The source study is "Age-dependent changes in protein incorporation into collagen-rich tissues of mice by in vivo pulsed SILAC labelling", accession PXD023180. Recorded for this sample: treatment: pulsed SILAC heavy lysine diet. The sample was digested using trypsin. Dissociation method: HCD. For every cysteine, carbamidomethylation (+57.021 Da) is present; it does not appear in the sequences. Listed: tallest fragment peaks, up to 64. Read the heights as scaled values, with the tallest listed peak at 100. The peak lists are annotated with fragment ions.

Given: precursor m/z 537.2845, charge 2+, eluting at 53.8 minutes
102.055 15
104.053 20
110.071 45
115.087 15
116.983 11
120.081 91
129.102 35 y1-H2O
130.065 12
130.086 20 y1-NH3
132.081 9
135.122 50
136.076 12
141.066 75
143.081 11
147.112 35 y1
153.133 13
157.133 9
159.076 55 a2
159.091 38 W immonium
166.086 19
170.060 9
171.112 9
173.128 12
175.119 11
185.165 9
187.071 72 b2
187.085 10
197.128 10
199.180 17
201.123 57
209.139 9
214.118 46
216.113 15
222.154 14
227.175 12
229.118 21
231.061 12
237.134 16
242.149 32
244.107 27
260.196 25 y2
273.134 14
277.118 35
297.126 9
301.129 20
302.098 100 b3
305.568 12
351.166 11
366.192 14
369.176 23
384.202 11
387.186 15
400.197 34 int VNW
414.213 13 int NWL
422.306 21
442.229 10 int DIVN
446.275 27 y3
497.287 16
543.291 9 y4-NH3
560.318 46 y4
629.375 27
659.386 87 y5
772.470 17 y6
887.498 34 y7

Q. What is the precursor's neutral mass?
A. 1072.554 Da, which is the difference m/z − 1.00728 multiplied by 2.

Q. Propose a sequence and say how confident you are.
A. ADDIVNWLK
Estimated probability: 0.99

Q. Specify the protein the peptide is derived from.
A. Protein disulfide-isomerase (P4hb, P09103), residues 124 to 132.